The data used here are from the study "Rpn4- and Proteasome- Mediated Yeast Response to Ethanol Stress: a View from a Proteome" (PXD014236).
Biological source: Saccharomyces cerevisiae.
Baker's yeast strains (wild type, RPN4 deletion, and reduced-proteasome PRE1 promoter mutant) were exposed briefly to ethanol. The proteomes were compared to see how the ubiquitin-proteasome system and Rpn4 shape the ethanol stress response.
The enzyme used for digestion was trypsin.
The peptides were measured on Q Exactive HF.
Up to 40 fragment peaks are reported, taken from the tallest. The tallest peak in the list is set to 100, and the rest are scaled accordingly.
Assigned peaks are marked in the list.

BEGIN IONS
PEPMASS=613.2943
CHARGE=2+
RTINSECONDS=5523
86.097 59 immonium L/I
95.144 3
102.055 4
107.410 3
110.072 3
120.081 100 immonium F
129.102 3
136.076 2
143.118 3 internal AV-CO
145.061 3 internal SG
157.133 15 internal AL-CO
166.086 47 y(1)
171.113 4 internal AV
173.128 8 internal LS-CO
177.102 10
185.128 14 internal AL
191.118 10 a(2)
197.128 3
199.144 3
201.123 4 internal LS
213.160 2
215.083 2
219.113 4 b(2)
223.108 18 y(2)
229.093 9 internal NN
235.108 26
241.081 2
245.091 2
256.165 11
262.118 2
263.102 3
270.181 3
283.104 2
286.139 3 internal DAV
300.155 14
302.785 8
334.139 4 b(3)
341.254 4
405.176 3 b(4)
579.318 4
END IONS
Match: FADAVNNALSGF, 45%
Precursor neutral mass: 1224.574 Da